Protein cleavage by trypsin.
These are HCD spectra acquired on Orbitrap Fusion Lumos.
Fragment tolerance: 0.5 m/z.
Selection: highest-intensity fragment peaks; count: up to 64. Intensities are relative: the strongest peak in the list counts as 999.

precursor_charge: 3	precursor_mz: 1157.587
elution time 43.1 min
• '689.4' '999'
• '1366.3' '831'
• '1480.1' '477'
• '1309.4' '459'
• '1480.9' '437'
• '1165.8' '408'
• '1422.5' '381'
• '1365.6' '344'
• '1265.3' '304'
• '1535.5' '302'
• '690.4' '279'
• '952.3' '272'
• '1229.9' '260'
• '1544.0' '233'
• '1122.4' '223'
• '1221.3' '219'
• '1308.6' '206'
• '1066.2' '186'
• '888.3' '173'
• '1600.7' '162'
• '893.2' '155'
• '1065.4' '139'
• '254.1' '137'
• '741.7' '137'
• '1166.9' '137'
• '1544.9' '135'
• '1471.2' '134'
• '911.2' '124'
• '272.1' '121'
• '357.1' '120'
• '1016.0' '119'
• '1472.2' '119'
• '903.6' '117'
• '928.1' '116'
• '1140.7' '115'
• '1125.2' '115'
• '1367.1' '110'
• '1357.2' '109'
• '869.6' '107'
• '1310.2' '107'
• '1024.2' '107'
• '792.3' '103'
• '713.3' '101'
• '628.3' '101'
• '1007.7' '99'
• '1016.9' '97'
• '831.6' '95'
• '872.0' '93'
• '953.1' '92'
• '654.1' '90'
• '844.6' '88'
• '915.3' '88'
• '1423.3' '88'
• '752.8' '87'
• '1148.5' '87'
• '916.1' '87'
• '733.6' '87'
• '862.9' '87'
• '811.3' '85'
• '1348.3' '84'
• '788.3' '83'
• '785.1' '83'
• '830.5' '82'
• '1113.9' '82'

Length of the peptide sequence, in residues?
Its length is 33 residues.

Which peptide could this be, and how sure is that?
LSALQDINSAQSLVQGADEILREQSDPGAFAAR (99%)

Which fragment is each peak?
[(689.4, "y7"), (1480.1, "y28(2+)"), (1165.8, "y22(2+)"), (1422.5, "y27(2+)"), (1365.6, "y26(2+)"), (1265.3, "y24(2+)"), (690.4, "y7 isotope"), (952.3, "y18(2+)"), (1229.9, "y23(2+)"), (1544.0, "y29(2+)"), (1122.4, "y21(2+)"), (1308.6, "y25(2+)"), (888.3, "y16(2+)"), (1600.7, "y30(2+)"), (1065.4, "y20(2+)"), (254.1, "b3-H2O"), (911.2, "y26(3+)"), (272.1, "b3"), (1016.0, "y19(2+)"), (628.3, "b6"), (1148.5, "y11"), (830.5, "y15(2+)")]

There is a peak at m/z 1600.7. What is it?
The annotation at m/z 1600.7 is y30(2+), which stands for the last 30 residues (LQDINSAQSLVQGADEILREQSDPGAFAAR), charge 2+.

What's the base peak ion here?
At m/z 689.4 the ion is y7, which denotes the last 7 residues (PGAFAAR), charge 1+.

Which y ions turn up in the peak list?
y7, y11, y15, y16, y18, y19, y20, y21, y22, y23, y24, y25, y26, y27, y28, y29 and y30.

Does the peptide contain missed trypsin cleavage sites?
Count: 1. Location: after R22.